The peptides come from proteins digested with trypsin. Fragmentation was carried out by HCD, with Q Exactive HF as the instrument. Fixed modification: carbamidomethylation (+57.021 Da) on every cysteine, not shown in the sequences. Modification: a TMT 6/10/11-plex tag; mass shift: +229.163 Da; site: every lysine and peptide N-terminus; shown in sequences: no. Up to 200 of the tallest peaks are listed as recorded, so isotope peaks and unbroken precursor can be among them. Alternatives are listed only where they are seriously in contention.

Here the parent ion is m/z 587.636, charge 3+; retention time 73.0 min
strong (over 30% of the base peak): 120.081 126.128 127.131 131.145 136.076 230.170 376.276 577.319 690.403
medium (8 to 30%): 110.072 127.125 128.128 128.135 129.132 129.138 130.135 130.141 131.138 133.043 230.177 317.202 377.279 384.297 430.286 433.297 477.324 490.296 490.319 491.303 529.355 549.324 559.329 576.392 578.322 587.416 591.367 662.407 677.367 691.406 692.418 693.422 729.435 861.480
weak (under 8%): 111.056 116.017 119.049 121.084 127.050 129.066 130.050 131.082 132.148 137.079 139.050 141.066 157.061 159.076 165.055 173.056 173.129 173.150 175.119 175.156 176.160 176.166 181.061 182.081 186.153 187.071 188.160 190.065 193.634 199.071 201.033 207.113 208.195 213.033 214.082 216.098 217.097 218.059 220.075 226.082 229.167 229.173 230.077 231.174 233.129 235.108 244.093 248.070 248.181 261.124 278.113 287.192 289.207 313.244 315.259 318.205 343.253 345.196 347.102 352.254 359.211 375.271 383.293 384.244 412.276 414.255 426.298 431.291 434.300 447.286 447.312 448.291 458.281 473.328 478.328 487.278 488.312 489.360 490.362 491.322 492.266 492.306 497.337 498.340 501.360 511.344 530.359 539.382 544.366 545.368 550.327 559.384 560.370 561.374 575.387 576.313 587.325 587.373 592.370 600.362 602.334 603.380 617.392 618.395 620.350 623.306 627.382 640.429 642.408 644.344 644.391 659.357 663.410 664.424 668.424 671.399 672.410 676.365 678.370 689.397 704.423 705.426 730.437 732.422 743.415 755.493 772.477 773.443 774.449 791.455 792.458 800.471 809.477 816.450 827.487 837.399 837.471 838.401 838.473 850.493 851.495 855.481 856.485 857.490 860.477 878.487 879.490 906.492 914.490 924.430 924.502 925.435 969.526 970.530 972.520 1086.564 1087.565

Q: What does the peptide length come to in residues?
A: It has 11 residues.

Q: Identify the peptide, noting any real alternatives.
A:
#1 SPYLFSCGEDK (0.99)

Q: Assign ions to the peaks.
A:
| m/z | ion |
|---|---|
| 126.128 | reporter |
| 120.081 | immonium F |
| 131.145 | reporter |
| 230.170 | whole tag |
| 577.319 | b3 |
| 376.276 | y1 |
| 690.403 | b4 |
| 136.076 | immonium Y |
| 127.131 | reporter |
| 677.367 | y4 |
| 129.132 | reporter |
| 129.138 | reporter |
| 662.407 | a4 |
| 317.202 | b1 |
| 131.138 | reporter |
| 491.303 | y2 |
| 130.135 | reporter |
| 127.125 | reporter |
| 130.141 | reporter |
| 128.135 | reporter |
| 549.324 | a3 |
| 128.128 | reporter |
| 691.406 | b4 13C |
| 133.043 | immonium C(cam) |
| 578.322 | b3 13C |
| 377.279 | y1 13C |
| 837.471 | b5 |
| 620.350 | y3 |
| 924.430 | y6 |
| 289.207 | a1 |
| 678.370 | y4 13C |
| 663.410 | a4 13C |
| 231.174 | whole tag 13C |
| 837.399 | y5 |
| 809.477 | a5 |
| 261.124 | PY internal |
| 121.084 | immonium F 13C |
| 137.079 | immonium Y 13C |
| 906.492 | b6-H2O |
| 218.059 | CG internal |
| 550.327 | a3 13C |
| 659.357 | y4-H2O |
| 233.129 | PY-CO internal |
| 602.334 | y3-H2O |
| 492.306 | y2 13C |
| 838.473 | b5 13C |
| 414.255 | b2 |
| 248.070 | SC internal |
| 347.102 | CGE internal |
| 159.076 | GE-CO internal |
| 132.148 | reporter 13C |
| 924.502 | b6 |
| 207.113 | FS-CO internal |
| 235.108 | FS internal |
| 217.097 | FS-H2O internal |
| 318.205 | b1 13C |
| 220.075 | SC-CO internal |
| 838.401 | y5 13C |
| 187.071 | GE internal |
| 190.065 | CG-CO internal |
| 925.435 | y6 13C |

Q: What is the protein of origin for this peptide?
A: Pleiotropic regulator 1 (PLRG1, O43660), residues 258 to 268.

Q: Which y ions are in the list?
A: y1, y2, y3, y4, y5 and y6.

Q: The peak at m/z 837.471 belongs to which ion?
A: Ion: b5. m/z: 837.471. Corresponds to the first 5 residues (SPYLF), charge 1+.